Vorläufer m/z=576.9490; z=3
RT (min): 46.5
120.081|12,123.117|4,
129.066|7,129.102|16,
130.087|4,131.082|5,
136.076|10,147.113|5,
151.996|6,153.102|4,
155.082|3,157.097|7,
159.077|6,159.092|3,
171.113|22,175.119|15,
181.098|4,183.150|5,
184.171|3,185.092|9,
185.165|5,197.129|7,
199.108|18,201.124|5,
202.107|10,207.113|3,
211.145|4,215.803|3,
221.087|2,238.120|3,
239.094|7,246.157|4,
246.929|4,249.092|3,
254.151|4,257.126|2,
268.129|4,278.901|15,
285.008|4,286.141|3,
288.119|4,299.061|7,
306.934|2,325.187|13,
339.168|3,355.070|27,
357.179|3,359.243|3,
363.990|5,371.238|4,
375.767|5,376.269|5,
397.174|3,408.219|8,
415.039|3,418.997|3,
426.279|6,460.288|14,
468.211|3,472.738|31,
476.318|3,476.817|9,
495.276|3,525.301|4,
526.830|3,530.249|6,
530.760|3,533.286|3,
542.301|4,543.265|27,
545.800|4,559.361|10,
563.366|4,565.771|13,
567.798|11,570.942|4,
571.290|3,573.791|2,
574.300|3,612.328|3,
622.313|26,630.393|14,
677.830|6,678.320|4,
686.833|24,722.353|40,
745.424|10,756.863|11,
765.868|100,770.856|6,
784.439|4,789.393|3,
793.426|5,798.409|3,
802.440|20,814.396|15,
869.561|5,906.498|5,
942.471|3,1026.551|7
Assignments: 765.868 [y13++], 722.353 [y12++], 472.738 [y7++], 543.265 [y14+++], 622.313 [y10++], 686.833 [y11++], 171.113 [a2], 199.108 [b2], 814.396 [y14++], 175.119 [y1], 565.771 [y9++], 756.863 [y13-H2O++], 185.092 [int. PS], 408.219 [y6++], 157.097 [int. PS-CO], 677.830 [y11-H2O++], 530.249 [y8++], 159.077 [int. SA], 131.082 [int. SA-CO], 268.129 [b3-H2O], 288.119 [int. SAE], 678.320 [y11-NH3++], 570.942 [parent-H2O+++], 181.098 [b2-H2O], 159.092 [W immonium], 798.409 [y6-NH3], 286.141 [b3], 339.168 [b4-H2O], 468.211 [b5-H2O], 357.179 [b4]
Best candidate: TPSAELADEWSPNRR [99%]
Modifications: none; Molecular formula: C73H113N23O26; Precursor mass error: +1.4 ppm; Neutral mass: 1727.825 Da; Order not fixed by the main ion series: W10-R14

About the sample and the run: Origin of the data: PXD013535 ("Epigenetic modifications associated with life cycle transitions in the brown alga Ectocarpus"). The sample was sourced from Ectocarpus siliculosus. Recorded for this sample: strain: Ec32; material: histones from isolated nuclei; extract: acid-extracted histones, SDS-PAGE gel band, protease digest. The digest was prepared with trypsin. How were the spectra acquired? On Q Exactive HF-X, using HCD.